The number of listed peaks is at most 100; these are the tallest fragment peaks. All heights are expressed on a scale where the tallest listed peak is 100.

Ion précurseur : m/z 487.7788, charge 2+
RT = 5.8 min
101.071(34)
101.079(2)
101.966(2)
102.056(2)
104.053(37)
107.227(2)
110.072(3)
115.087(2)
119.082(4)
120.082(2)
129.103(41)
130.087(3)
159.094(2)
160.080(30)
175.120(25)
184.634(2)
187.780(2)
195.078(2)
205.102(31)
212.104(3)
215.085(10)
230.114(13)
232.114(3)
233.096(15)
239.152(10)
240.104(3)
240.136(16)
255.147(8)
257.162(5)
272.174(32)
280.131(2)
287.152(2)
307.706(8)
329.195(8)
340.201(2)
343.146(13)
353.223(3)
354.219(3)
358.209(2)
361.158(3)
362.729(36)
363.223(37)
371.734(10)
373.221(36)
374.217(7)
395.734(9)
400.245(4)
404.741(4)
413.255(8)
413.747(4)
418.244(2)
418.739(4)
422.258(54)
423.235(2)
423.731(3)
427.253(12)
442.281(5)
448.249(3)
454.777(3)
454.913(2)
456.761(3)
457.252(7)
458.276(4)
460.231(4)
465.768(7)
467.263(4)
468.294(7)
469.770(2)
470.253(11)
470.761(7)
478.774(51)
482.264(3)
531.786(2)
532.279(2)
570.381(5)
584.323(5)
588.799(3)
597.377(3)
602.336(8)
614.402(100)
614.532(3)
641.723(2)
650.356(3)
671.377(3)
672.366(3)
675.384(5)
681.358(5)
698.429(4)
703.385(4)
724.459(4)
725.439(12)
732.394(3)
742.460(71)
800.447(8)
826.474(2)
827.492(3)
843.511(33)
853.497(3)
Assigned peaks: Q immonium (101.07), M immonium (104.05), y1 (175.12), a2 (205.10), internal TQ-H2O (212.10), b2-H2O (215.09), internal TQ (230.11), b2 (233.10), y2-NH3 (255.15), internal QK (257.16), y2 (272.17), y5^2+ (307.71), internal TQK-H2O (340.20), b3-H2O (343.15), internal TQK (358.21), b3 (361.16), y6-H2O^2+ (362.73), y6-NH3^2+ (363.22), y6^2+ (371.73), y3 (373.22), y7-H2O^2+ (413.26), y7-NH3^2+ (413.75), y7^2+ (422.26), y4-H2O (468.29), prec-H2O^2+ (478.77), b5-H2O (584.32), y5-NH3 (597.38), b5 (602.34), y5 (614.40), b6 (703.39), y6-NH3 (725.44), y6 (742.46), y7 (843.51)
Peptide candidates: {"MTQKLTPR": "almost certain, 99%"}
Elemental formula: C41H75N13O12S; Precursor error: +5.3 ppm; Bonds covered: 6 of 7; Protein match: asparagine synthase (glutamine-hydrolyzing) (DEACI_2460, A0A8S0WZ31); Residues: 24-31; Order taken from the database: K4-L5

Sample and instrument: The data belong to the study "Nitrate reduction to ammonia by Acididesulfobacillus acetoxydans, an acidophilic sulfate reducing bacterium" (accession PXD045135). The sample under study is from Acididesulfobacillus acetoxydans. Recorded for this sample: strain: DSM 29876; material: cells; medium: anoxic basal medium with glycerol and yeast extract; time: mid-exponential phase; treatment: sulfate as electron acceptor (20 mM sulfate). Protein digestion was performed with trypsin. Fragmentation by HCD; spectra measured on Orbitrap Exploris 480.